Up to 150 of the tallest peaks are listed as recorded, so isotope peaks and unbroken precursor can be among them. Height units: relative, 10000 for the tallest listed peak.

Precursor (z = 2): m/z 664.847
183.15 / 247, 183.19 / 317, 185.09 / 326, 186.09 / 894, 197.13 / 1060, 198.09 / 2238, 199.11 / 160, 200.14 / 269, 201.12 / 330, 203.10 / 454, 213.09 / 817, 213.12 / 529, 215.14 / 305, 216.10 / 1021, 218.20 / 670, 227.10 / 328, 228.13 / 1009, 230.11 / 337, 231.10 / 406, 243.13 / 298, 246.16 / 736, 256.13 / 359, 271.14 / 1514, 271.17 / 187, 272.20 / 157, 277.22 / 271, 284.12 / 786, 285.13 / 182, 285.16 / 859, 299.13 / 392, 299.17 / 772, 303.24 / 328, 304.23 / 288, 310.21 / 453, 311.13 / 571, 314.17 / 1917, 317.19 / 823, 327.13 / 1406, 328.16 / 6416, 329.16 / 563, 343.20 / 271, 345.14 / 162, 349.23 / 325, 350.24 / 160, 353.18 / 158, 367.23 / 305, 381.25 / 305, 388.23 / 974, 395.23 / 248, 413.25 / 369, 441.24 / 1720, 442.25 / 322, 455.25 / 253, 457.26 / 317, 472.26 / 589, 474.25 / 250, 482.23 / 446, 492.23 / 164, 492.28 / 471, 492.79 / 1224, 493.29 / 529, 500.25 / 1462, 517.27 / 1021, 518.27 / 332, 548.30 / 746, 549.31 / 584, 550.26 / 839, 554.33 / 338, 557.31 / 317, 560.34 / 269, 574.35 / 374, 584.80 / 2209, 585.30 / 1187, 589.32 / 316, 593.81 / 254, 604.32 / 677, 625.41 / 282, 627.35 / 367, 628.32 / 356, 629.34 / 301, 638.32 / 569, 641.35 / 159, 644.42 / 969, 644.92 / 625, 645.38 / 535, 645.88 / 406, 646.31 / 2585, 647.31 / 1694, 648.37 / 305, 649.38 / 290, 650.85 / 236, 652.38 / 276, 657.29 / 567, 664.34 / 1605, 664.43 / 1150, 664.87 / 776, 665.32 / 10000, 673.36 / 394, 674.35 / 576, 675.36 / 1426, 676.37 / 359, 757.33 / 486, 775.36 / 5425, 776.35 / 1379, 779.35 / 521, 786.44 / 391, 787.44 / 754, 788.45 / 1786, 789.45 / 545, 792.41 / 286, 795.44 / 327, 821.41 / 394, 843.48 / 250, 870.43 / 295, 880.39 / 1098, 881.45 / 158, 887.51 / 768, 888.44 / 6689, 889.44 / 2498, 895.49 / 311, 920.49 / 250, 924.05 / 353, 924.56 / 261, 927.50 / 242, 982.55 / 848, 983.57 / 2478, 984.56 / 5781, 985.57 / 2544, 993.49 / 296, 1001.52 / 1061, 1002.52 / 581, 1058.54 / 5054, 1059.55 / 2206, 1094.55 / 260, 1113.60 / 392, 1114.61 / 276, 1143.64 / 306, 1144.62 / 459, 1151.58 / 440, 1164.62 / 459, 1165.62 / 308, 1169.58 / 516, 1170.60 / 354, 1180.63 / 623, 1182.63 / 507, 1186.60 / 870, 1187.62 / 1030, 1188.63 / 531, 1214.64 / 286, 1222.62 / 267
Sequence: (+43.01)-VQGLLEEEAAAR [probable, 90%]
Chemical formula: C55H93N17O21
Calculated mass: 1327.6732 Da
Backbone bonds with an ion: 10 of 11
Protein match: Sterile alpha motif domain-containing protein 1 (SAMD1, Q6SPF0)
Residues: 273-284
Taxon: Homo sapiens
Stretches of unproven order: A11-R12
Assigned peaks:
ion	m/z
y8	888.44
b3	328.16
y7	775.36
y10	1058.54
y6	646.31
y8 iso1	889.44
y11-H2O(2+)	584.80
y10 iso1	1059.55
b4	441.24
y6 iso1	647.31
b2	271.14
y5-NH3	500.25
y7 iso1	776.35
y11-H2O(2+) iso1	585.30
y9	1001.52
y5	517.27
y4	388.23
internal QG	186.09
y11	1186.60
y3	317.19
internal QGL	299.17
y2	246.16
y9 iso1	1002.52
b3-NH3	311.13
b3 iso1	329.16
y11-NH3	1169.58
a4	413.25
b5	554.33
y5 iso1	518.27
internal LE-CO	215.14
internal LE	243.13
y8-H2O	870.43
y11(2+)	593.81

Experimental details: The sample material stems from Homo sapiens. Experimental condition: strain: BT-474; material: cultured breast cancer cells; extract: full proteome, hydrophilic strong anion exchange fractionation; fraction: 13. The protein sample was treated with trypsin for digestion. The fragments were produced by HCD.